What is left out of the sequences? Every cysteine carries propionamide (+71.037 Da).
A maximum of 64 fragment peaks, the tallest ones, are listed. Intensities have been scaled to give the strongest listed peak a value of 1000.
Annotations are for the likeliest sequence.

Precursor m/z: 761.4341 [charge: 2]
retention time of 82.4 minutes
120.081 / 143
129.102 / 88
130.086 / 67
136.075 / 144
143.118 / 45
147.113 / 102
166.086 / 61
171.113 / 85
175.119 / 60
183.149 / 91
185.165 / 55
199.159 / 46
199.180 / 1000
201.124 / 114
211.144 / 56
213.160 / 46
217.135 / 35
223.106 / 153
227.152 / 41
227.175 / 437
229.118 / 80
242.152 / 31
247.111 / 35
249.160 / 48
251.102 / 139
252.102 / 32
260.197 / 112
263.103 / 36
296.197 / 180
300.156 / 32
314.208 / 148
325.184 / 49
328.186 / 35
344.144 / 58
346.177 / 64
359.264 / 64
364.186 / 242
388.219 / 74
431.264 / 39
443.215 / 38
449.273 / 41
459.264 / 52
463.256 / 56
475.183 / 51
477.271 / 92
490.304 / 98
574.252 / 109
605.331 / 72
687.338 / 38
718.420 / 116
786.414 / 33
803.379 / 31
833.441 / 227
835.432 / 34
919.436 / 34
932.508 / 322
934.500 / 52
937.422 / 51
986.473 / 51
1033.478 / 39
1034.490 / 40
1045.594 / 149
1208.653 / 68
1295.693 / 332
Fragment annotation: 147.11 -> y1 +K; 260.20 -> y2 +L; 359.26 -> y3 +V; 490.30 -> y4 +M; 605.33 -> y5 +D; 718.42 -> y6 +L; 833.44 -> y7 +D; 932.51 -> y8 +V; 1045.59 -> y9 +L; 1208.65 -> y10 +Y; 1295.69 -> y11 +S; 227.18 -> b2 +II; 314.21 -> b3 +S; 477.27 -> b4 +Y; 129.10 -> y1-H2O; 130.09 -> y1-NH3; 296.20 -> b3-H2O; 459.26 -> b4-H2O; 199.18 -> a2; 449.27 -> a4; 185.17 -> internal LV-CO; 201.12 -> internal IS; 213.16 -> internal LV; 223.11 -> internal SY-CO; 229.12 -> internal DL; 251.10 -> internal SY; 328.19 -> internal LVD; 344.14 -> internal DLD; 346.18 -> internal ISY-H2O; 364.19 -> internal ISY; 443.22 -> internal VDLD; 463.26 -> internal SYLV; 475.18 -> internal DLDM; 136.08 -> imm. Y
Call: IISYLVDLDMVLK - secure
Mods: none; Formula: C71H120N14O20S; Mass error: +0.8 ppm; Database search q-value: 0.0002; Protein match: Aldehyde dehydrogenase, mitochondrial (ALDH2, P20000); Location: 135-147; Observed mass: 1520.854 Da; Stretches of unproven order: none

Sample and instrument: The sample was taken from Bos taurus. Sample details: strain: German Holstein; material: kidney cortex and medulla; medium: total mixed ration, 15% crude protein. Digest: trypsin. The instrument was Q Exactive HF.